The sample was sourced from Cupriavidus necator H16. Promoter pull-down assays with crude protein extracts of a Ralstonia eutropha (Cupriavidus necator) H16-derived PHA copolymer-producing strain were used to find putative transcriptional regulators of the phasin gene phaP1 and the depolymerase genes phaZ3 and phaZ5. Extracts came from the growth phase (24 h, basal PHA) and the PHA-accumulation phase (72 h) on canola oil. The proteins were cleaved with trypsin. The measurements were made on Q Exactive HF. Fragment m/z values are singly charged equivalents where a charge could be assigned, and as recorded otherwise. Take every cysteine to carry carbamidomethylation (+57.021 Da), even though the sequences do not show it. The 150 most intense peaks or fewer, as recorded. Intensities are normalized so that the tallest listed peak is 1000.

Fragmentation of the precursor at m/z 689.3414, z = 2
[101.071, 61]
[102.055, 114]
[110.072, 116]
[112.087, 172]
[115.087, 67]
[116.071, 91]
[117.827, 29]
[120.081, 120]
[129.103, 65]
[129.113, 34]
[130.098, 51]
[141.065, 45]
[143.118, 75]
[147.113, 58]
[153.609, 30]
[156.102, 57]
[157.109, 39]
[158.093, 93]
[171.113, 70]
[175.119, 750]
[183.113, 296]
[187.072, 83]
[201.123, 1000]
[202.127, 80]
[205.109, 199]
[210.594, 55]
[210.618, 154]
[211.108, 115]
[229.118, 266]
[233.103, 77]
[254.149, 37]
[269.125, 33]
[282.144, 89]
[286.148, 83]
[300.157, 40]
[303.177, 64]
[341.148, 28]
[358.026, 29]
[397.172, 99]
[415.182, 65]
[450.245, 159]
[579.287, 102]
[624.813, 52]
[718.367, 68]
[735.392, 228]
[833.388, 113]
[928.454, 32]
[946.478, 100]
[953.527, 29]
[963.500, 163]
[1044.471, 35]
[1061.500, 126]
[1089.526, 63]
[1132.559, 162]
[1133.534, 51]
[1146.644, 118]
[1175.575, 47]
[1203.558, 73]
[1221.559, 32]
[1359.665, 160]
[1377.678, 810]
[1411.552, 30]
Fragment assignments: 175.119 y1 +R, 303.177 y2 +Q, 450.245 y3 +F, 579.287 y4 +E, 735.392 y5 +R, 963.500 y7 +LD, 624.813 y10(2+) +VAD, 229.118 b2 +EV, 300.157 b3 +A, 415.182 b4 +D, 1203.558 b10, 157.109 y1-H2O, 158.093 y1-NH3, 286.148 y2-NH3, 718.367 y5-NH3, 833.388 y6-NH3, 946.478 y7-NH3, 1061.500 y8-NH3, 211.108 b2-H2O, 282.144 b3-H2O, 397.172 b4-H2O, 102.055 a1, 201.123 a2, 1175.575 a10, 1377.678 precursor, 143.118 VA-CO internal, 171.113 VA internal, 187.072 AD internal, 101.071 Imm-Q, 112.087 Imm-R-NH3, 120.081 Imm-F, 129.113 Imm-R, 202.127 a2 13C
Likeliest peptide: EVADLDREFQR (firm, 99%)
Chemical formula: C58H92N18O21
Calculated monoisotopic mass: 1376.6684 Da
Measured neutral mass: 1376.668 Da
Stretches of unproven order: L5-D6